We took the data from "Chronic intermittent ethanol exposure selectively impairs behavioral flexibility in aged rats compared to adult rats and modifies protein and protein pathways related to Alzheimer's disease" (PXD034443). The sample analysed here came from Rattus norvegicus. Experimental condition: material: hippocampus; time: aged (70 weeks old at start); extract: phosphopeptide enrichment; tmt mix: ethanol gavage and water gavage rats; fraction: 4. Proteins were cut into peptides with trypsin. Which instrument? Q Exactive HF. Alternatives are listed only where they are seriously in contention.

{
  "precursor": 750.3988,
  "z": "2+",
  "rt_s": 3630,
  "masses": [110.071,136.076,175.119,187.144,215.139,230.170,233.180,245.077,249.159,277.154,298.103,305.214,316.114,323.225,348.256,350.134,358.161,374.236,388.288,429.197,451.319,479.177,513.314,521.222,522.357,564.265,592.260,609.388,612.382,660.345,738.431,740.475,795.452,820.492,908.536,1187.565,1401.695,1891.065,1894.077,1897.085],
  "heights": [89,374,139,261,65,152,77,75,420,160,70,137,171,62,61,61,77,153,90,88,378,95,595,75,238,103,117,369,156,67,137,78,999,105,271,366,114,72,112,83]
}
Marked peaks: {"451.319": "y1 +K[TMTpro]", "522.357": "y2 +A", "609.388": "y3 +S", "738.431": "y4 +E", "795.452": "y5 +G", "908.536": "y6 +I", "277.154": "b2 +YI", "521.222": "b4 +ED", "592.260": "b5 +A", "249.159": "a2", "564.265": "a5", "245.077": "internal ED", "298.103": "internal EDA-H2O", "316.114": "internal EDA", "358.161": "internal IED", "429.197": "internal IEDA", "136.076": "immonium Y", "305.214": "cleaved tag"}
Best match: YIEDAIGESAK[TMTpro]
Certainty: 99%
Lower-ranked matches: -
Mods: a TMTpro tag on K11; Chemical formula: C60[13C]7H107N13[15N]2O23; Calculated mass: 1498.7840 Da; Precursor mass error: -0.6 ppm; Explained intensity: 58%; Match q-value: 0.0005; Species: Rattus norvegicus